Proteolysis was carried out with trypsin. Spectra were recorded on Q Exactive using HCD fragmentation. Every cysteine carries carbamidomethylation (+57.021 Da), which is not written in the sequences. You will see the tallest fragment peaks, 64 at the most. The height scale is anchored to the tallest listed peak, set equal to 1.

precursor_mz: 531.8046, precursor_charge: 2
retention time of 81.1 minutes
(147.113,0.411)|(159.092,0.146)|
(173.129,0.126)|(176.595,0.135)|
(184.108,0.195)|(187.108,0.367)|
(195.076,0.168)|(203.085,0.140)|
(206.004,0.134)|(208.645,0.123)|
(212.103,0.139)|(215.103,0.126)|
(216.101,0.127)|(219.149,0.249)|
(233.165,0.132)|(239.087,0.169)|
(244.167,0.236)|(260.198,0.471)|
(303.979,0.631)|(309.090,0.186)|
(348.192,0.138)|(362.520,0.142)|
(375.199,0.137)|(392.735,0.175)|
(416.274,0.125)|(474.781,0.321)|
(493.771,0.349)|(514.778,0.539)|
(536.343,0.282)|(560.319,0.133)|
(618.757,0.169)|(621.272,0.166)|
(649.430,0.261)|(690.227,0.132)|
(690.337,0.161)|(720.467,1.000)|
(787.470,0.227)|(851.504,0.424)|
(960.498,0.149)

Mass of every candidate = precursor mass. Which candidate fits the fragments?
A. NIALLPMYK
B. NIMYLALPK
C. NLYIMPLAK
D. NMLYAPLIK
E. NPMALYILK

Option E. Matched b and y ions stand at 2 for A, 3 for B, 2 for C, 4 for D and 8 for E.

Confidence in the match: almost certain, 99%
Explained peaks:
147.113: y1
260.198: y2
536.343: y4
649.430: y5
720.467: y6
851.504: y7
474.781: y8^2+
212.103: b2
195.076: b2-17
184.108: a2
203.085: int. MA
348.192: int. ALY